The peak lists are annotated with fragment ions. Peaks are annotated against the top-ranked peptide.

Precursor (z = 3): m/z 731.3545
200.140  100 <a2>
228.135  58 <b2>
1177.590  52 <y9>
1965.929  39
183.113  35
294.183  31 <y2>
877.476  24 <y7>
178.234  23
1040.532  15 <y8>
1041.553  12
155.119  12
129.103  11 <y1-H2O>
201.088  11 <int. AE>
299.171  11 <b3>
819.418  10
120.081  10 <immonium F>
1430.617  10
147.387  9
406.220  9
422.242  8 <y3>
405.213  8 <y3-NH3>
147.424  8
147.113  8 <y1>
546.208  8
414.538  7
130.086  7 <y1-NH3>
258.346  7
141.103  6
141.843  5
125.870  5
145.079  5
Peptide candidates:
1. NLAEETDEIHYLNDIQFK	90%
Molecular formula: C97H146N24O34 | Precursor error: -0.8 ppm | Matched intensity: 63% | Backbone bonds with an ion: 8 of 17 | Protein: RNA helicase (LOC113504108, A0A7E5WMR1) | Residues whose order the peaks leave open: N1-L2, E4-I9, L12-I15

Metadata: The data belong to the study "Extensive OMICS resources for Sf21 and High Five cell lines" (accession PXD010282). Species in the dataset: Spodoptera frugiperda and Trichoplusia ni. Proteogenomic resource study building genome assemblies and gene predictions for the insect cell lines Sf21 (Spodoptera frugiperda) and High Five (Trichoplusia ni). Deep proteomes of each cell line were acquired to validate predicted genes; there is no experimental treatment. Sample conditions: strain: High Five; material: cells; extract: tryptic peptides, high pH reversed-phase prefractionated; method: MaxQuant Andromeda peak list, HCD FTMS. The proteins were cleaved with trypsin. The peak lists were processed by MaxQuant, which moves fragments of known charge to their 1+ m/z.